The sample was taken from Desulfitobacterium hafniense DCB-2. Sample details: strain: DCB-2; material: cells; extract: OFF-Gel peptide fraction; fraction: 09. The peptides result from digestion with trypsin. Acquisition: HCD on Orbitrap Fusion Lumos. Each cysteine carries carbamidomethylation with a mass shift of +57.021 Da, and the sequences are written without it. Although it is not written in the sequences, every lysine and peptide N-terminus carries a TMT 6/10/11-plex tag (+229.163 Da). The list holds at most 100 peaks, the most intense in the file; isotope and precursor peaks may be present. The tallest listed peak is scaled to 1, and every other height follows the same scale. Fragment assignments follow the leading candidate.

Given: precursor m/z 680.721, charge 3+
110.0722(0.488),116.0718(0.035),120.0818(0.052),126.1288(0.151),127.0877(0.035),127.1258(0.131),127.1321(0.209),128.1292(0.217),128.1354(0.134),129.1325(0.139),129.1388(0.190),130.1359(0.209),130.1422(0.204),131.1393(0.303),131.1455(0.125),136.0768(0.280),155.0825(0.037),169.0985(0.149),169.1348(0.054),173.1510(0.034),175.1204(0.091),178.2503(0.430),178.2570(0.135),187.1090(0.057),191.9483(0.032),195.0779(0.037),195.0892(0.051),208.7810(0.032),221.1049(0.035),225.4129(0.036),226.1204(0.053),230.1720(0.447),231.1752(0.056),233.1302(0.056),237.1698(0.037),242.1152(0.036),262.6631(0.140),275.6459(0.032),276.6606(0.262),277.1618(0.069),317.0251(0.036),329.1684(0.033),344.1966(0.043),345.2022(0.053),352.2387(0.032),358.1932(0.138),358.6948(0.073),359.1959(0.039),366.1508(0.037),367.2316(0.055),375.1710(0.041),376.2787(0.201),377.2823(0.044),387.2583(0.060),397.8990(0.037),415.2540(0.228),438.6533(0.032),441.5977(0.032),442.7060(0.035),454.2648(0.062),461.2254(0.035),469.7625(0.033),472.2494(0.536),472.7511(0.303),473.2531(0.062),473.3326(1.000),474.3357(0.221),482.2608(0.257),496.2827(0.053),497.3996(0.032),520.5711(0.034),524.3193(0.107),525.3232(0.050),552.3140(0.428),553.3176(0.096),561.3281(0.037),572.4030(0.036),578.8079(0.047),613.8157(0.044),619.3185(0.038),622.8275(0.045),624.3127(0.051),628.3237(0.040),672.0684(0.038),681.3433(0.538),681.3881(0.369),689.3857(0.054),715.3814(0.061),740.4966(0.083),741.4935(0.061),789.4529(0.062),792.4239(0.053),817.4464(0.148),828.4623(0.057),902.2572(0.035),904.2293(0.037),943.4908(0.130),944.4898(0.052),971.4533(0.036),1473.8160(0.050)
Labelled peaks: 376.2787 y1 +K, 473.3326 y2 +P, 237.1698 y2(2+), 572.4030 y3 +V, 740.4966 y5 +PA, 415.2540 b3 +GGA, 552.3140 b4 +H, 276.6606 b4(2+), 715.3814 b5 +Y, 358.1932 b5(2+), 828.4623 b6 +L, 943.4908 b7 +D, 472.2494 b7(2+), 578.8079 b9(2+) +VN, 387.2583 a3, 524.3193 a4, 127.0877 internal GP-CO, 155.0825 internal GP, 169.0985 internal PA, 226.1204 internal GPA, 242.1152 internal SGP, 110.0722 imm. H, 136.0768 imm. Y, 230.1720 cleaved tag, 126.1288 tag reporter, 127.1258 tag reporter, 127.1321 tag reporter, 128.1292 tag reporter, 128.1354 tag reporter, 129.1325 tag reporter, 129.1388 tag reporter, 130.1359 tag reporter, 130.1422 tag reporter, 131.1393 tag reporter, 131.1455 tag reporter, 231.1752 cleaved tag 13C, 277.1618 b4(2+) 13C, 358.6948 b5(2+) 13C, 359.1959 b5(2+) 13C2, 377.2823 y1 13C, 472.7511 b7(2+) 13C, 473.2531 b7(2+) 13C2, 474.3357 y2 13C, 525.3232 a4 13C, 553.3176 b4 13C, 741.4935 y5 13C, 944.4898 b7 13C
Assignment: GGAHYLDVNSGPAVPK
P(correct): 99%
Chemical formula: C86[13C]8H148N22[15N]2O26 | Intensity explained: 67% | Bond coverage: 10 of 15 | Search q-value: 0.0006 | Organism: Desulfitobacterium hafniense | Precursor neutral mass: 2039.141 Da | Peptide ends: one end was not made by the enzyme | Stretches of unproven order: G1-A3, V8-N9, S10-G11, P12-A13